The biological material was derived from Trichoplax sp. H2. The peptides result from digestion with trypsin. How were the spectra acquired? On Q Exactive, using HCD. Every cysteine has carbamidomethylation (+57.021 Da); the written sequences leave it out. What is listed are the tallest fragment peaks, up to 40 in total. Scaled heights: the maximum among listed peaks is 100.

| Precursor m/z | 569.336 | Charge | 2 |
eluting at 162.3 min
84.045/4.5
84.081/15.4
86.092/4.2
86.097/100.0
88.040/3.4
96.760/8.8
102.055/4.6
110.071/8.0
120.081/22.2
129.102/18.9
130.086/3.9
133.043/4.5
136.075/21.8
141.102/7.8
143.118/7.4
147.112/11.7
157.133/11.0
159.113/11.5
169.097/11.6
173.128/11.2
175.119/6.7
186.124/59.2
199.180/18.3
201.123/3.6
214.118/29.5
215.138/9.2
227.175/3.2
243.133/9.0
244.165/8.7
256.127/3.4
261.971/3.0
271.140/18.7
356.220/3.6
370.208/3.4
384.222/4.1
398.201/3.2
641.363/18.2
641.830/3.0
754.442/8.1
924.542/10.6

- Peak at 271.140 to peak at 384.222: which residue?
  A difference of 113.082 is observed; it matches leucine or isoleucine (L/I), residue mass 113.084.

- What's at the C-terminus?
  The residue is lysine (K).

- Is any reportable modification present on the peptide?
  No reportable modification.

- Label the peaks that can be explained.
  84.081 immonium K-NH3
86.097 immonium L/I
129.102 y1-H2O
130.086 y1-NH3
147.112 y1
186.124 a2
199.180 int II-CO
214.118 b2
227.175 int II
244.165 y2
271.140 b3
384.222 b4
398.201 int PSNV
641.363 y6
754.442 y7
924.542 y9

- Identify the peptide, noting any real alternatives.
    NVGIIPSNVPK - almost certain, 99%